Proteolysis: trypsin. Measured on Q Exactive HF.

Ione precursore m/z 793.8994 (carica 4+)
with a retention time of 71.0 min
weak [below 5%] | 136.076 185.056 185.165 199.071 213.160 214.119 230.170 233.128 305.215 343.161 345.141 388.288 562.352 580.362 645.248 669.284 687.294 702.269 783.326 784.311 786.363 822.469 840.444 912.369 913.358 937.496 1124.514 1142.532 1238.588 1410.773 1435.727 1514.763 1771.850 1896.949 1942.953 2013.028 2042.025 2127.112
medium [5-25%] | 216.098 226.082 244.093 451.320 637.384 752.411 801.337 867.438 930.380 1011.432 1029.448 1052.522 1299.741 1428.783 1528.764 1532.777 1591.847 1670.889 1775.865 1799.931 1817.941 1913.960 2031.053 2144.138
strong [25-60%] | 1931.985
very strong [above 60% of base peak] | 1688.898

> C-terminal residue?
It is lysine (K).

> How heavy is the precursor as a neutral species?
From (m/z − 1.00728) × 4 we get 3171.568 Da.

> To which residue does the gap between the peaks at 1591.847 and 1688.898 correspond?
Gap of 97.051 observed, consistent with residue mass 97.053 for proline (P).

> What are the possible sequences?
NETGGGEGVEVLVNEPYEK[TMTpro]DDGEK[TMTpro], probability 0.99

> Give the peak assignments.
y_1 = 451.320, y_2 = 580.362, y_3 = 637.384, y_4 = 752.411, y_5 = 867.438, y_6 = 1299.741, y_7 = 1428.783, y_8 = 1591.847, y_9 = 1688.898, y_10 = 1817.941, y_11 = 1931.985, y_12 = 2031.053, y_13 = 2144.138, b_2 = 244.093, b_3 = 345.141, b_7 = 645.248, b_8 = 702.269, b_9 = 801.337, b_10 = 930.380, b_11 = 1029.448, b_12 = 1142.532, y_2-H2O = 562.352, y_7-H2O = 1410.773, y_9-H2O = 1670.889, y_10-H2O = 1799.931, y_11-H2O = 1913.960, y_12-H2O = 2013.028, y_13-NH3 = 2127.112, b_2-H2O = 226.082, b_9-H2O = 783.326, b_9-NH3 = 784.311, b_10-H2O = 912.369, b_10-NH3 = 913.358, b_11-H2O = 1011.432, b_12-H2O = 1124.514, a_2 = 216.098, int(VL-CO) = 185.165, int(VL) = 213.160, int(VN) = 214.119, int(VNE) = 343.161, int(PYEK[TMTpro]) = 822.469, int(YEK[TMTpro]D) = 840.444, int(PYEK[TMTpro]D) = 937.496, int(PYEK[TMTpro]DD) = 1052.522, imm. Y = 136.076, cleaved tag = 305.215

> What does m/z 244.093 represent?
The peak at m/z 244.093 is assigned to b_2, which represents the first 2 residues (NE), charge 1+.

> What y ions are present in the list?
y1, y2, y3, y4, y5, y6, y7, y8, y9, y10, y11, y12 and y13.